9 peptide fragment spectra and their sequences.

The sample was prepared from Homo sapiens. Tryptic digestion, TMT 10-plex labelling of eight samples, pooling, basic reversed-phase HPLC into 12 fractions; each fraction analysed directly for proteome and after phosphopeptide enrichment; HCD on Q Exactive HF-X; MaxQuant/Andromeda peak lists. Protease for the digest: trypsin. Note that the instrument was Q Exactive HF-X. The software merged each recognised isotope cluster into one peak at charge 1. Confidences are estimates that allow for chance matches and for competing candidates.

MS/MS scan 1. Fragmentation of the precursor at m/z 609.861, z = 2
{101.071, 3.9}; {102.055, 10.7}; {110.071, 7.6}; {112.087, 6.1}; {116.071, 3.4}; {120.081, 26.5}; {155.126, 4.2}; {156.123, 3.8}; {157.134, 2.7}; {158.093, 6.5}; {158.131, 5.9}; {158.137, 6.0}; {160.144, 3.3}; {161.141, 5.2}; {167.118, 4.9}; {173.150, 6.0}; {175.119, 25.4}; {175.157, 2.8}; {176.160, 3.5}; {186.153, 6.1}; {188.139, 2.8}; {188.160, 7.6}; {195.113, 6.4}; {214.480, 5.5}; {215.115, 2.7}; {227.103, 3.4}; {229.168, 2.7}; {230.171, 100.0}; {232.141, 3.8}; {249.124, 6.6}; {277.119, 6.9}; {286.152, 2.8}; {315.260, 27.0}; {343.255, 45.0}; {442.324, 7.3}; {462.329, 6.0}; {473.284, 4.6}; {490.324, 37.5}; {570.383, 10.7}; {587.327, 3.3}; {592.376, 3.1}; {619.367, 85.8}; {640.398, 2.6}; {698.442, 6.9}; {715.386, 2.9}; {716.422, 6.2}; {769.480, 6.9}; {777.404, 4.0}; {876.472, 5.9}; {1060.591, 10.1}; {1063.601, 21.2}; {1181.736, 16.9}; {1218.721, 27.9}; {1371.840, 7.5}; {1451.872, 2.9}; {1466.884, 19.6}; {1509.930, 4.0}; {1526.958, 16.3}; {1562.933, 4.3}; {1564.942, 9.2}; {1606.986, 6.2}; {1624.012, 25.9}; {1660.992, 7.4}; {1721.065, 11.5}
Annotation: {"175.119": "y1", "777.404": "y6", "876.472": "y7", "343.255": "b1", "442.324": "b2", "570.383": "b3", "698.442": "b4", "769.480": "b5", "158.093": "y1-NH3", "286.152": "y2-NH3", "315.260": "a1", "1218.721": "precursor", "101.071": "Imm-Q", "112.087": "Imm-R-NH3", "120.081": "Imm-F", "230.171": "tag ion"}
Call: (tmt)-LVQQAFQR, 99%
Mods: a TMT 6/10/11-plex tag on the N-terminus; Explained intensity: 42%

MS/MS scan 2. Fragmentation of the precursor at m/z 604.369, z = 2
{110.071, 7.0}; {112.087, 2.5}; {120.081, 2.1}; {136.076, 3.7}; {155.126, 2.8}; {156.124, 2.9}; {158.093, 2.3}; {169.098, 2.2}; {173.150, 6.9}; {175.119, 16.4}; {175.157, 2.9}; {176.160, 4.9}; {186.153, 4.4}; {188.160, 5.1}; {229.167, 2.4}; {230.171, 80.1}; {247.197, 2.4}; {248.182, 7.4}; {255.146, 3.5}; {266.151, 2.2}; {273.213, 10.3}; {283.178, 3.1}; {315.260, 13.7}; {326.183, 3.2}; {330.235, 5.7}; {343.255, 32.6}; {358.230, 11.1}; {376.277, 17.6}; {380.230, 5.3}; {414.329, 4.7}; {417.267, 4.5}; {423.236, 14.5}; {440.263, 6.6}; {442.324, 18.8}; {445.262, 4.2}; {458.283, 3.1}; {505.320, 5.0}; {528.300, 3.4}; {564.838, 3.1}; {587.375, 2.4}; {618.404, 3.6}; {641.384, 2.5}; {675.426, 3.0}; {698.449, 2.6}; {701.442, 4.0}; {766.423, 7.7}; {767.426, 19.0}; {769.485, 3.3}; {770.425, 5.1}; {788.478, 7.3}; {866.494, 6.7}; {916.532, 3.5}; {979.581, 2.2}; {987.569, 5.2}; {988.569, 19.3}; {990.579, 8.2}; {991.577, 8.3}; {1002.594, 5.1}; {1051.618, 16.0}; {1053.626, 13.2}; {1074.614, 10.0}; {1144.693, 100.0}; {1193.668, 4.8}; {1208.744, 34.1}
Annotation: {"175.119": "y1", "440.263": "y4", "766.423": "y8", "343.255": "b1", "442.324": "b2", "158.093": "y1-NH3", "326.183": "y3-NH3", "423.236": "y4-NH3", "315.260": "a1", "414.329": "a2", "112.087": "Imm-R-NH3", "230.171": "tag ion"}
Call: (tmt)-LVPASAPPAR, 90%
Mods: a TMT 6/10/11-plex tag on the N-terminus; Explained intensity: 32%

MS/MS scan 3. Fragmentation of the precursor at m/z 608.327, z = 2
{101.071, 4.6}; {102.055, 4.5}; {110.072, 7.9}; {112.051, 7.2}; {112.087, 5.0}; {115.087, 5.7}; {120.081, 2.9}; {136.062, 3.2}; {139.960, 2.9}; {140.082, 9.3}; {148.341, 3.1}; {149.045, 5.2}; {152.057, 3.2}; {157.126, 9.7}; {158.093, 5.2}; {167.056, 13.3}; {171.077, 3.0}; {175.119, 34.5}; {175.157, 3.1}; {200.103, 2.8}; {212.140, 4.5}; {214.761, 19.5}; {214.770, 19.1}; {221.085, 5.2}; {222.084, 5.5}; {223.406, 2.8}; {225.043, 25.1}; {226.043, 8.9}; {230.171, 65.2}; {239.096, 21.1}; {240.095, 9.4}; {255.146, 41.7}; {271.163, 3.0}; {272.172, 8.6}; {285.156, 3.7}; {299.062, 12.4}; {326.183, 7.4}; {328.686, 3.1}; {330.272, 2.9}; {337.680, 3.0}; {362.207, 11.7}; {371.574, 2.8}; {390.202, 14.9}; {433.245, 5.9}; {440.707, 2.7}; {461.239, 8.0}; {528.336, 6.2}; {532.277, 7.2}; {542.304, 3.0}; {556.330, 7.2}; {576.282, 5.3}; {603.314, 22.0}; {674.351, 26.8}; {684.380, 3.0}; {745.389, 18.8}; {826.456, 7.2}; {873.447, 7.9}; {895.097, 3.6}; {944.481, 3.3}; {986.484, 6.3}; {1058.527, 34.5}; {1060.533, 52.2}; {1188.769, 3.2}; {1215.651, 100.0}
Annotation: {"175.119": "y1", "272.172": "y2", "542.304": "y5", "684.380": "y7", "826.456": "y9", "390.202": "b1", "461.239": "b2", "532.277": "b3", "603.314": "b4", "674.351": "b5", "745.389": "b6", "873.447": "b7", "944.481": "b8", "158.093": "y1-NH3", "255.146": "y2-NH3", "326.183": "y3-NH3", "362.207": "a1", "433.245": "a2", "1215.651": "precursor", "285.156": "internal-AAAA", "101.071": "Imm-Q", "112.087": "Imm-R-NH3", "230.171": "tag ion"}
Call: (tmt)-C(cam)AAAAAQAPR, 99%
Mods: a TMT 6/10/11-plex tag on the N-terminus and carbamidomethylation on C1; Explained intensity: 54%

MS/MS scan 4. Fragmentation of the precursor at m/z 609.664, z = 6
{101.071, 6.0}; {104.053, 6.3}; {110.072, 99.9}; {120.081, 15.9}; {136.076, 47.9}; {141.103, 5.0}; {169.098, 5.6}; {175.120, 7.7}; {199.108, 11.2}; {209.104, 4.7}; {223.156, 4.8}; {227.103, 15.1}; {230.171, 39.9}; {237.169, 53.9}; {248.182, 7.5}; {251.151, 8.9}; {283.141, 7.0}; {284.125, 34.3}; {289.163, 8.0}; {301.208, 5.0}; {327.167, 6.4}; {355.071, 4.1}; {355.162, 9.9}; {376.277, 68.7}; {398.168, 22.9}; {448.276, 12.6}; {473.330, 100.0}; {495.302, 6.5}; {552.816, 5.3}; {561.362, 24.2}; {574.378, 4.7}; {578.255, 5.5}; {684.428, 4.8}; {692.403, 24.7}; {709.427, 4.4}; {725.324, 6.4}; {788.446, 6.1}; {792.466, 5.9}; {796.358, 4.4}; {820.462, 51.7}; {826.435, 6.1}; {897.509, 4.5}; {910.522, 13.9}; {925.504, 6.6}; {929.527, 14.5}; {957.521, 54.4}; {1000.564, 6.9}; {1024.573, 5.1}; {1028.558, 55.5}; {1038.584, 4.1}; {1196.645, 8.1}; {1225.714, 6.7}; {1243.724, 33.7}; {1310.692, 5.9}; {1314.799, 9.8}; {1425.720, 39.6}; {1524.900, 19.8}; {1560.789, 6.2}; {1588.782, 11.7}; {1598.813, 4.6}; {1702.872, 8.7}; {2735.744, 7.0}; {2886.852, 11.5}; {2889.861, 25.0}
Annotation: {"376.277": "y1", "473.330": "y2", "237.169": "y2++", "574.378": "y3", "301.208": "b1", "448.276": "b2", "561.362": "b3", "692.403": "b4", "820.462": "b5", "957.521": "b6", "1028.558": "b7", "1196.645": "b9", "1310.692": "b10", "1425.720": "b11", "1588.782": "b12", "684.428": "y5-H2O", "910.522": "y7-H2O", "1024.573": "y17-NH3++", "792.466": "a5", "929.527": "a6", "1000.564": "a7", "1560.789": "a12", "141.103": "internal-AP-CO", "169.098": "internal-AP", "199.108": "internal-TP", "209.104": "internal-HA", "223.156": "internal-HI-CO", "227.103": "internal-PE", "251.151": "internal-HI", "283.141": "internal-PAN", "284.125": "internal-PEG", "327.167": "internal-GATP", "355.162": "internal-PEGA", "398.168": "internal-PAND", "101.071": "Imm-Q", "104.053": "Imm-M", "110.072": "Imm-H", "120.081": "Imm-F", "136.076": "Imm-Y", "230.171": "tag ion"}
Call: (tmt)-AFLMQHAPANDYLVTSHIHLHVPEGATPK(tmt), 99%
Mods: a TMT 6/10/11-plex tag on the N-terminus and a TMT 6/10/11-plex tag on K29; Explained intensity: 81%

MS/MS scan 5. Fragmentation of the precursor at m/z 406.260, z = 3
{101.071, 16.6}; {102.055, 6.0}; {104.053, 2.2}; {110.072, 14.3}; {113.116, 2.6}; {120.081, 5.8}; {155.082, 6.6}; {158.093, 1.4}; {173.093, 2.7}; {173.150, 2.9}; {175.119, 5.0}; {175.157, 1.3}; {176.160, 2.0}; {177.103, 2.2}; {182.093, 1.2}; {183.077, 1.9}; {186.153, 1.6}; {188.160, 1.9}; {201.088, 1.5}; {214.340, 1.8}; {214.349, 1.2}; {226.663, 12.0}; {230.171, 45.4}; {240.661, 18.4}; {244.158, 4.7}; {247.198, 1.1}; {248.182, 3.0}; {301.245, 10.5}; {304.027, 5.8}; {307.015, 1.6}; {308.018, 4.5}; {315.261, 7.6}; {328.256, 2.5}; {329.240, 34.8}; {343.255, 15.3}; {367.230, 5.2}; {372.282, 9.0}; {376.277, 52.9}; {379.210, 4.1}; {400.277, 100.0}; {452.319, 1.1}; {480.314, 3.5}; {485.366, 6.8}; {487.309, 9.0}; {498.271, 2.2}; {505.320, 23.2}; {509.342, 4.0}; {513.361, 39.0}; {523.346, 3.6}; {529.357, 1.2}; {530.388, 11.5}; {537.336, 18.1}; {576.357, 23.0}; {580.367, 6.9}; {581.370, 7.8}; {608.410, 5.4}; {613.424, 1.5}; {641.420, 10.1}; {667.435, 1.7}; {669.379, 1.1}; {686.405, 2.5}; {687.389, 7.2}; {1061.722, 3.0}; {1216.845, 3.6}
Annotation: {"376.277": "y1", "505.320": "y2", "576.357": "y3", "329.240": "b1", "400.277": "b2", "513.361": "b3", "641.420": "b4", "487.309": "y2-H2O", "244.158": "y2-H2O++", "686.405": "y4-H2O", "687.389": "y4-NH3", "301.245": "a1", "372.282": "a2", "485.366": "a3", "613.424": "a4", "173.093": "internal-AE-CO", "183.077": "internal-AE-H2O", "201.088": "internal-AE", "101.071": "Imm-Q", "102.055": "Imm-E", "230.171": "tag ion"}
Call: (tmt)-VALQAEK(tmt), 98%
Mods: a TMT 6/10/11-plex tag on the N-terminus and a TMT 6/10/11-plex tag on K7; Explained intensity: 66%

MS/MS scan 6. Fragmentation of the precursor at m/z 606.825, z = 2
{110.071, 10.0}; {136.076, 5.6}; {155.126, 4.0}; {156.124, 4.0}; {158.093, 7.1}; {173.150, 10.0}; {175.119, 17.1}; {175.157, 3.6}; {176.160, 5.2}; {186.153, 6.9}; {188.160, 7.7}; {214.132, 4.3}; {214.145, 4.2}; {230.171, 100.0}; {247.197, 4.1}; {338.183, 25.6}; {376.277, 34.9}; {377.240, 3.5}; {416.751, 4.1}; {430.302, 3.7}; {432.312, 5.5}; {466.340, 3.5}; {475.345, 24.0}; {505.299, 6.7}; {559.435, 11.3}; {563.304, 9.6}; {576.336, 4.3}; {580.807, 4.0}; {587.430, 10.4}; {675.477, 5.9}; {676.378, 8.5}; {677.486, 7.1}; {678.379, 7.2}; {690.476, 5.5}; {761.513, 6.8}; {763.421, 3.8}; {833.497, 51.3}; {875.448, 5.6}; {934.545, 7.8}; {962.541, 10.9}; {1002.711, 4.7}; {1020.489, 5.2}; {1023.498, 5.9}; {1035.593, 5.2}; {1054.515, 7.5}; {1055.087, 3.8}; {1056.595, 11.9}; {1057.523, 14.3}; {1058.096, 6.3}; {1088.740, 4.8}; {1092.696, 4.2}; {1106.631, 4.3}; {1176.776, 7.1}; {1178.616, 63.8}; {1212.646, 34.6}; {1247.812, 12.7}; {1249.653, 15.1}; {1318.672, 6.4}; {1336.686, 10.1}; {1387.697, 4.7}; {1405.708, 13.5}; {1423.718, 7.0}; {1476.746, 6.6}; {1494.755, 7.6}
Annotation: {"175.119": "y1", "563.304": "b3", "676.378": "b4", "763.421": "b5", "158.093": "y1-NH3", "1212.646": "precursor", "230.171": "tag ion"}
Call: (tmt)-GFELSSSTR, 90%
Mods: a TMT 6/10/11-plex tag on the N-terminus; Explained intensity: 25%

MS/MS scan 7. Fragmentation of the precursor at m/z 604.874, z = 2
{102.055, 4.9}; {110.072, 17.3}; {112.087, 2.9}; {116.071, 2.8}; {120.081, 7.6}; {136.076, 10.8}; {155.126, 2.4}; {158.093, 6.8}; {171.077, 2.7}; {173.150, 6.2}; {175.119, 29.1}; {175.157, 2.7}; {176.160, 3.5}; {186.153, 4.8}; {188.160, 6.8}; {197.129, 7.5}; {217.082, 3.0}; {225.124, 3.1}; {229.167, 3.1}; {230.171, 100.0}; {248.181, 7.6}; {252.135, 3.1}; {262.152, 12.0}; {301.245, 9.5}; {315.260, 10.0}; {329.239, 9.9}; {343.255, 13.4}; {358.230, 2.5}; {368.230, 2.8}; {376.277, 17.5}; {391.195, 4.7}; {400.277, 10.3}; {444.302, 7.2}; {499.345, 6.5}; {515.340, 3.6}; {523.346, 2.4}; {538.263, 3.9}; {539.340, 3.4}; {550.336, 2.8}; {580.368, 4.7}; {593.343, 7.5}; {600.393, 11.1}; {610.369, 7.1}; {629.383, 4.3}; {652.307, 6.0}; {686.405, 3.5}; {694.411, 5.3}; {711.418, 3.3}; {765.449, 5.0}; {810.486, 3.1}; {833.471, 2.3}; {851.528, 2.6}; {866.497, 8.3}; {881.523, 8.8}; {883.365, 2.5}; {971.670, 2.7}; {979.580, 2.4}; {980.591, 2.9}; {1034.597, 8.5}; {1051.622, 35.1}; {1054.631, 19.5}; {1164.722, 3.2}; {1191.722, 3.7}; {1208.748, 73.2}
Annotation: {"376.277": "y1", "523.346": "y2", "580.368": "y3", "694.411": "y4", "765.449": "y5", "866.497": "y6", "343.255": "b1", "444.302": "b2", "515.340": "b3", "629.383": "b4", "686.405": "b5", "833.471": "b6", "315.260": "a1", "1208.748": "precursor", "120.081": "Imm-F", "230.171": "tag ion"}
Call: (tmt)-LTANGFK(tmt), 99%
Mods: a TMT 6/10/11-plex tag on the N-terminus and a TMT 6/10/11-plex tag on K7; Explained intensity: 45%

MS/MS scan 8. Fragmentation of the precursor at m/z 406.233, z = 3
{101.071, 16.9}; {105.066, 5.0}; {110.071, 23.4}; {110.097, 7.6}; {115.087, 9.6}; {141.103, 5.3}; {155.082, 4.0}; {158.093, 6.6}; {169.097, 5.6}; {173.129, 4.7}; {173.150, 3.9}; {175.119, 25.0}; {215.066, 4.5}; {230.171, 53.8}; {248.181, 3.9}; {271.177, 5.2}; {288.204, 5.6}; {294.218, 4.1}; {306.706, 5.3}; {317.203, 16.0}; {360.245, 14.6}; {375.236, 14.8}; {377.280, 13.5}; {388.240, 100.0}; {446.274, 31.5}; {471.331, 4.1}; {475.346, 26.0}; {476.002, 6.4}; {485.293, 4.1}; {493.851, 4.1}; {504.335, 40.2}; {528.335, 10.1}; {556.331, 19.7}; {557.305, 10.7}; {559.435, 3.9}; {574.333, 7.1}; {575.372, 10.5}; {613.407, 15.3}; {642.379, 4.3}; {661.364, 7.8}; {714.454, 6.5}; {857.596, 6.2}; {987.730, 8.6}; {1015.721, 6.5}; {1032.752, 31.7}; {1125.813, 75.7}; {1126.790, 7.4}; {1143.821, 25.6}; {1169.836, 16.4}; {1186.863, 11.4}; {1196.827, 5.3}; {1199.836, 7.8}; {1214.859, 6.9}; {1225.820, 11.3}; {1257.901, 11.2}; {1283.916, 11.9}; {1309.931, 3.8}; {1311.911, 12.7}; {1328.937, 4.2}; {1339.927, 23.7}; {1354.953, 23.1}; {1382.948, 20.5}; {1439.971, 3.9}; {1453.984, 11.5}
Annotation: {"175.119": "y1", "288.204": "y2", "375.236": "y3", "446.274": "y4", "574.333": "y5", "661.364": "y6", "317.203": "b1", "388.240": "b2", "485.293": "b3", "556.331": "b4", "158.093": "y1-NH3", "271.177": "y2-NH3", "557.305": "y5-NH3", "360.245": "a2", "528.335": "a4", "101.071": "Imm-Q", "230.171": "tag ion"}
Call: (tmt)-SAPASQASLR, 99%
Mods: a TMT 6/10/11-plex tag on the N-terminus; Explained intensity: 38%

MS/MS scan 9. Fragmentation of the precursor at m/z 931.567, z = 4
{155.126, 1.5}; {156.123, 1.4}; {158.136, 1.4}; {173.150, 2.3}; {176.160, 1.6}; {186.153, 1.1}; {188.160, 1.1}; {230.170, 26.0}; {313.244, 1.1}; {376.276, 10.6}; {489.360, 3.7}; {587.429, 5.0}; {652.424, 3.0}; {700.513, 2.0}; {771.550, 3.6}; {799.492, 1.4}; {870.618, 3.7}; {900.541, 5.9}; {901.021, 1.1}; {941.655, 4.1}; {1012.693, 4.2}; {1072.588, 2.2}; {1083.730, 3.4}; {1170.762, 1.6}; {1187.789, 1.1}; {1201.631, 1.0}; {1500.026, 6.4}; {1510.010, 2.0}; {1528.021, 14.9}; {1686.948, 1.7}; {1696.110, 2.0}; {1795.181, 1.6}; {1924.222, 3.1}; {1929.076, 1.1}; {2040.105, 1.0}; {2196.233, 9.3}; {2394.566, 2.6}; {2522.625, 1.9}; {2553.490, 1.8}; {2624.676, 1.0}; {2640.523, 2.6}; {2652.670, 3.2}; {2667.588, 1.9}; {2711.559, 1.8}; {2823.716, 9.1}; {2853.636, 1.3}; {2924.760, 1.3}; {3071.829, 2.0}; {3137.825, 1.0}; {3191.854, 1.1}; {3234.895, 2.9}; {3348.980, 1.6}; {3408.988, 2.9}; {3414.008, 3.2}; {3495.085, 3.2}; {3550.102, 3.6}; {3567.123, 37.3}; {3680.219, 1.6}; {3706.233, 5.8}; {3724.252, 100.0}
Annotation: {"376.276": "y1", "489.360": "y2", "652.424": "y3", "799.492": "y4", "900.541": "y5", "1072.588": "y7", "1201.631": "y8", "1686.948": "y10", "1929.076": "y12", "2196.233": "y15", "2553.490": "y16", "2640.523": "y17", "2711.559": "y18", "2853.636": "y20", "587.429": "b1", "700.513": "b2", "771.550": "b3", "870.618": "b4", "941.655": "b5", "1012.693": "b6", "1083.730": "b7", "1170.762": "b8", "1528.021": "b9", "1696.110": "b11", "1795.181": "b12", "1924.222": "b13", "2394.566": "b15", "2522.625": "b16", "2823.716": "b19", "2924.760": "b20", "3071.829": "b21", "3234.895": "b22", "1510.010": "b9-H2O", "1500.026": "a9", "230.170": "tag ion"}
Call: (tmt)-K(tmt)IAVAAASK(tmt)PAVEIK(tmt)QEGDTFYIK(tmt), 99%
Mods: a TMT 6/10/11-plex tag on the N-terminus, a TMT 6/10/11-plex tag on K1, a TMT 6/10/11-plex tag on K9, a TMT 6/10/11-plex tag on K15 and a TMT 6/10/11-plex tag on K24; Explained intensity: 45%